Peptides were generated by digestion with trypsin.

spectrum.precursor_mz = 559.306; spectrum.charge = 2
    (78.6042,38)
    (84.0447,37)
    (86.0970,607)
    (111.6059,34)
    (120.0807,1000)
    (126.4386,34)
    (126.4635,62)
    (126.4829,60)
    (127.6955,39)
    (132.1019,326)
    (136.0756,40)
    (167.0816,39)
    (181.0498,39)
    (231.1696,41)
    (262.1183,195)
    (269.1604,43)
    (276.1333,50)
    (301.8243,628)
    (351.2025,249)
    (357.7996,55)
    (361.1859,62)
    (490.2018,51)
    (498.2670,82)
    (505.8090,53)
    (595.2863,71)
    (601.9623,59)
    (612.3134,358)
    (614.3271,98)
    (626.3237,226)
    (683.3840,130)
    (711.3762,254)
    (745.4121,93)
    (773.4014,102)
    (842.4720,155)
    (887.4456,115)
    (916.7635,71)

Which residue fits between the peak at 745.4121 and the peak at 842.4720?
The step is 97.0599; proline (P) has residue mass 97.0528 and matches it.

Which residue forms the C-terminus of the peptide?
Residue: leucine or isoleucine (L/I).

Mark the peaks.
imm(F) 120.0807, imm(L/I) 86.0970, internal-PPGVFN 612.3134, y1 132.1019, internal-PPGV 351.2025, b7 626.3237, internal-FN 262.1183, y8 842.4720, b9 887.4456, b8 773.4014, internal-PGVFNV 614.3271, y7 745.4121, internal-PPGVF 498.2670, internal-VFN 361.1859, b3 276.1333, y2 231.1696

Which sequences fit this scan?
AGFPPGVFNVL
Reliability: 99%

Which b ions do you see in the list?
b3, b7, b8 and b9.

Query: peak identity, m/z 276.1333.
The m/z 276.1333 peak is b3, meaning the first 3 residues (AGF), charge 1+.

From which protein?
aldehyde dehydrogenase (NAD(+)) (SMACR_03900, A0A8S8ZNS5), residues 200 to 210.

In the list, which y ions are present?
y1, y2, y7 and y8.